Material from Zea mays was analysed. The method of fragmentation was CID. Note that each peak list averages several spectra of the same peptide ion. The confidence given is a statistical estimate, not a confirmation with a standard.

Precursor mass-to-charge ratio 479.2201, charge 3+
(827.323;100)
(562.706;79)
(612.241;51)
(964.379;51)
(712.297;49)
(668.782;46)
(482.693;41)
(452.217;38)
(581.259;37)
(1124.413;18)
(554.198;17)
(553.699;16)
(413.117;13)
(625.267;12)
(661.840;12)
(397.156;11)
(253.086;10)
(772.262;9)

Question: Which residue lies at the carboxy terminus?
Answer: Arginine, symbol R.

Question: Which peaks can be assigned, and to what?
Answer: y4 = 452.22, y5 = 581.26, y6 = 712.30, y7 = 827.32, y8 = 964.38, y8++ = 482.69, y9 = 1124.41, y9++ = 562.71, y10++ = 612.24, y11++ = 668.78, y9-H2O++ = 553.70, y9-NH3++ = 554.20, int. HD = 253.09, int. VC[+57.0215]H = 397.16, int. C[+57.0215]HD = 413.12

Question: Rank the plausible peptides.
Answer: VLVC[+57.0215]HDMEGGYR (prob. 99%)